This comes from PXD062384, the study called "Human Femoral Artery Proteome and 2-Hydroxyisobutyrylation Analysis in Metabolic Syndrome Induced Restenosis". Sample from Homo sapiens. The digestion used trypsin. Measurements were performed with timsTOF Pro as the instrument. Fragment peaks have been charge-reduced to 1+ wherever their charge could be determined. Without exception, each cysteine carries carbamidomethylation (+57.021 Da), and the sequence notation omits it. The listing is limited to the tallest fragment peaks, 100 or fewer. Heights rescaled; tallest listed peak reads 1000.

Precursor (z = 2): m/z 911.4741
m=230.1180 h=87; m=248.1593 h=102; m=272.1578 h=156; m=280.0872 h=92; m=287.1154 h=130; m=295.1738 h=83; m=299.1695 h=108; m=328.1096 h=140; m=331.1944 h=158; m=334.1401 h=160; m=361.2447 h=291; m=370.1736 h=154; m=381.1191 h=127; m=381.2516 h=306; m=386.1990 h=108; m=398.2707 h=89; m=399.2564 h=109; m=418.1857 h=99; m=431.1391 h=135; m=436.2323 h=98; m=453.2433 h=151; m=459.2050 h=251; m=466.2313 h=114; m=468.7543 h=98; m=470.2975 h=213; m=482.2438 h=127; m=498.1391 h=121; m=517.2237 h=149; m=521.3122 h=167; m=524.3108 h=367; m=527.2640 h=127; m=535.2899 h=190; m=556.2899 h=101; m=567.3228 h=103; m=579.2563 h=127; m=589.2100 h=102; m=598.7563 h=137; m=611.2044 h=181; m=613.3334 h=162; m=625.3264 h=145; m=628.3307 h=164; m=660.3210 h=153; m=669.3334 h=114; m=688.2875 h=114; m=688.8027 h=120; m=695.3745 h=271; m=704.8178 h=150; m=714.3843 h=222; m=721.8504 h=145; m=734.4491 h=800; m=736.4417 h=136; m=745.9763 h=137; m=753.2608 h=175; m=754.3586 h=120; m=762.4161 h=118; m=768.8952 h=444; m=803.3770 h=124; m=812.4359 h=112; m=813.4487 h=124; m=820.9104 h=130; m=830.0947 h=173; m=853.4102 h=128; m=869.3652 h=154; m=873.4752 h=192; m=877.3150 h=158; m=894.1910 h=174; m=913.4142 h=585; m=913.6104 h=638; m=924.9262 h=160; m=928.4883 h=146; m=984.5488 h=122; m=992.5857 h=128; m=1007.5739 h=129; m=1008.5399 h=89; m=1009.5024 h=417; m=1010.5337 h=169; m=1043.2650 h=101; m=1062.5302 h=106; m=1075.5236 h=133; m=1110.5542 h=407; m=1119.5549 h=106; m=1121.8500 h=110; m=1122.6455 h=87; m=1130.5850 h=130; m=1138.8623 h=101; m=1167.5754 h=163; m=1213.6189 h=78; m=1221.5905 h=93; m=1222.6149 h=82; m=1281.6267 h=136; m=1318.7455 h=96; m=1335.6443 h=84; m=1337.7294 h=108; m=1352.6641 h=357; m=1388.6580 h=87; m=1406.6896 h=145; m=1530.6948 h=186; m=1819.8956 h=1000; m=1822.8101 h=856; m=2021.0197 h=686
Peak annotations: 248.1593 (y2 +TK), 361.2447 (y3 +I), 524.3108 (y4 +Y), 734.4491 (y6 +PL), 1009.5024 (y8 +N(deam)C), 1110.5542 (y9 +T), 1352.6641 (y11 +NQ), 768.8952 (y13^2 +IA), 399.2564 (b4), 470.2975 (b5 +A), 813.4487 (b8 +NQT), 928.4883 (b9 +N(deam)), 1221.5905 (y10-17), 1335.6443 (y11-17), 1406.6896 (y12-17), 381.2516 (b4-18), 567.3228 (b6-17), 695.3745 (b7-17), 1281.6267 (b12-17)
First choice: AITIANQTN(deam)CPLYITK
Conf.: very strong
Theoretical neutral mass: 1820.9342 Da; Explained intensity: 26%; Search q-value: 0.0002; Protein: Dihydropyrimidinase-related protein 2 (DPYSL2, Q16555); Stretches of unproven order: A1-T3, N6-Q7, P11-L12, T15-K16